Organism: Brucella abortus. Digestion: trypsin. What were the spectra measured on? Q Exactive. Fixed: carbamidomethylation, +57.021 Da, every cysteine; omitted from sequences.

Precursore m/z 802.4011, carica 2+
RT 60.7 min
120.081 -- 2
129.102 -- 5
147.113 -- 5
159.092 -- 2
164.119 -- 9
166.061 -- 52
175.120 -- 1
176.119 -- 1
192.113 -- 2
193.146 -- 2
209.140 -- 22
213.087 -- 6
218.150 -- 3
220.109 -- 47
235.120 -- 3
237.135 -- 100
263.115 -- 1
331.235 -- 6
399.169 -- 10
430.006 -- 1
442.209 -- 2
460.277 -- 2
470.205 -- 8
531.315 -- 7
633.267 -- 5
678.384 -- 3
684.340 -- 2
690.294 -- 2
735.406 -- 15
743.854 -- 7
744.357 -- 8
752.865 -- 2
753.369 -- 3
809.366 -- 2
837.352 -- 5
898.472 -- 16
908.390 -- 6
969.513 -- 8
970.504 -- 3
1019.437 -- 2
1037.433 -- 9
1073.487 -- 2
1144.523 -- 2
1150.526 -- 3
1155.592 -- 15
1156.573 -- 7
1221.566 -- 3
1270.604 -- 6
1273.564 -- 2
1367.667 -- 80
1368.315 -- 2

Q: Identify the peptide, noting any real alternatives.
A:
  VHPDWAYGFAELAK (99%)

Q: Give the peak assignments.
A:
147.113: y1
218.150: y2
331.235: y3
460.277: y4
531.315: y5
678.384: y6
735.406: y7
898.472: y8
969.513: y9
1155.592: y10
1270.604: y11
1367.667: y12
684.340: y12^2
752.865: y13^2
237.135: b2
1073.487: b9
1144.523: b10
1273.564: b11
129.102: y1-H2O
743.854: y13-H2O^2
744.357: y13-NH3^2
209.140: a2
213.087: internal PD
235.120: internal HP
399.169: internal PDW
470.205: internal PDWA
633.267: internal PDWAY
690.294: internal PDWAYG
120.081: imm(F)
159.092: imm(W)
753.369: y13^2+i

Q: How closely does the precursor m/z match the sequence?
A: The expected m/z is 802.3988, making the error +2.8 ppm.